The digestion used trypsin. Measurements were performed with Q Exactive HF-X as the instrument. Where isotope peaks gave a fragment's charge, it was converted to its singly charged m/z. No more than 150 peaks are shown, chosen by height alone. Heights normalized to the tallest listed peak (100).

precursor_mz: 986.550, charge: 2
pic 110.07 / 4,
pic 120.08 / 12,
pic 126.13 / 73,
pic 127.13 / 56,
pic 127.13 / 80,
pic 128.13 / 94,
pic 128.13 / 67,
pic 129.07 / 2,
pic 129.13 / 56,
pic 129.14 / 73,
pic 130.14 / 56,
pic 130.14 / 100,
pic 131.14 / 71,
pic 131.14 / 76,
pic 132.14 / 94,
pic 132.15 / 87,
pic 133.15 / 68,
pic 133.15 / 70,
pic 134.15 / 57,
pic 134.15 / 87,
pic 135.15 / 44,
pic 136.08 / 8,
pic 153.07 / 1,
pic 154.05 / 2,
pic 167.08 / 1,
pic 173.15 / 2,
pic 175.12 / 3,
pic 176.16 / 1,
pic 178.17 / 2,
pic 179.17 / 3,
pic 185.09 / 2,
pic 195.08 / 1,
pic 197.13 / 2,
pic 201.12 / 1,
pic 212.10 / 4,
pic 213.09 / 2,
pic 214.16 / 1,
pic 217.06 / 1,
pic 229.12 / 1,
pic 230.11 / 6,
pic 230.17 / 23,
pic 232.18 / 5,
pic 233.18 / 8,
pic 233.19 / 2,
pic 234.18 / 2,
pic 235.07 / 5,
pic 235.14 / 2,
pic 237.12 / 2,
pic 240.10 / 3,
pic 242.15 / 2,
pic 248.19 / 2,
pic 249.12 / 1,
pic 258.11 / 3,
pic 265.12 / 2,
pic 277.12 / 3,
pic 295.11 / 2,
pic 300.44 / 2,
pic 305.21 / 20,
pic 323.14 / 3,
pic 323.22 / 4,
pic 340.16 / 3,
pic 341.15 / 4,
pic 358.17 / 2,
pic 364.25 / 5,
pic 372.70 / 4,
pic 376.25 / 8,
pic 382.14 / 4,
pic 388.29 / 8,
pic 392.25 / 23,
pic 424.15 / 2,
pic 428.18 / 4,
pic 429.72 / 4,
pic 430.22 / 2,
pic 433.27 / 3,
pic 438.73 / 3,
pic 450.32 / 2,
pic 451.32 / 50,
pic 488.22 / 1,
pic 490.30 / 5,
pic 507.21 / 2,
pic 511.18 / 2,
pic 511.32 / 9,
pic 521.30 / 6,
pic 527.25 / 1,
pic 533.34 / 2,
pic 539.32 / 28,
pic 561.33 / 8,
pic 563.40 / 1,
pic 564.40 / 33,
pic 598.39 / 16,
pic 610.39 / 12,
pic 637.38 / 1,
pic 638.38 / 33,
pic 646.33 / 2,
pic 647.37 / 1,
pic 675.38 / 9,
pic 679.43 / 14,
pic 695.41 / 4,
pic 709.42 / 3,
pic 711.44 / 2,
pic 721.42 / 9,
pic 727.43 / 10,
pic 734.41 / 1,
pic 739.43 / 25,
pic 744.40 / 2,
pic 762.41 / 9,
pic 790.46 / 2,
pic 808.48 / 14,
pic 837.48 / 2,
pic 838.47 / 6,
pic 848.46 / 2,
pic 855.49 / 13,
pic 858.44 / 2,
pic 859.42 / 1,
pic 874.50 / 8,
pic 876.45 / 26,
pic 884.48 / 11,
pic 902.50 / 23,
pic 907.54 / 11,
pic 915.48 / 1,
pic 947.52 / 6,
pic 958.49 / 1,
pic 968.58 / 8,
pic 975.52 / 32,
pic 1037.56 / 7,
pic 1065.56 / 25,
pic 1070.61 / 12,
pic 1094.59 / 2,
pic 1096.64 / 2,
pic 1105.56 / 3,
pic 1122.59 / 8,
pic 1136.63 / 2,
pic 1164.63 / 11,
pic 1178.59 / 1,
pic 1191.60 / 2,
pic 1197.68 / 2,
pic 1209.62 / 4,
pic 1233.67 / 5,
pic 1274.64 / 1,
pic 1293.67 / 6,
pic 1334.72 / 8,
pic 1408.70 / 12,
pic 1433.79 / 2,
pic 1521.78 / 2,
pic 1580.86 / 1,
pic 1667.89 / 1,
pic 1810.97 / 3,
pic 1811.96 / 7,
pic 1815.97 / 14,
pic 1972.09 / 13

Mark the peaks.
130.14: reporter ion, 128.13: reporter ion, 132.14: reporter ion, 132.15: reporter ion, 134.15: reporter ion, 127.13: reporter ion, 131.14: reporter ion, 126.13: reporter ion, 129.14: reporter ion, 131.14: reporter ion, 133.15: reporter ion, 133.15: reporter ion, 128.13: reporter ion, 134.15: reporter ion, 130.14: reporter ion, 127.13: reporter ion, 129.13: reporter ion, 451.32: y1, 135.15: reporter ion, 638.38: b3, 564.40: y2, 539.32: b2, 739.43: b4, 1065.56: b6, 902.50: b5, 392.25: b1, 305.21: whole tag, 808.48: y4, 679.43: y3, 1972.09: prec, 1408.70: b9, 120.08: imm. F, 1070.61: y6, 610.39: a3, 1164.63: b7, 907.54: y5, 884.48: b5-18, 721.42: b4-18, 511.32: a2, 874.50: a5, 136.08: imm. Y, 1334.72: y8, 1037.56: a6, 1293.67: b8, 521.30: b2-18, 1233.67: y7, 364.25: a1, 428.18: int TYY, 265.12: int TY, 790.46: y4-18, 1433.79: y9, 711.44: a4, 1136.63: a7, 1521.78: b10, 507.21: int YVED, 237.12: int TY-28, 201.12: int VT, 229.12: int VE, 1580.86: y10, 527.25: int VTYY

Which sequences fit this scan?
(+304.21)-SFVTYYVEDLK(+304.21)
Certainty: firm, 99%

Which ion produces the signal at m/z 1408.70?
The ion observed at m/z 1408.70 is b9. It represents the first 9 residues (SFVTYYVED), charge 1+.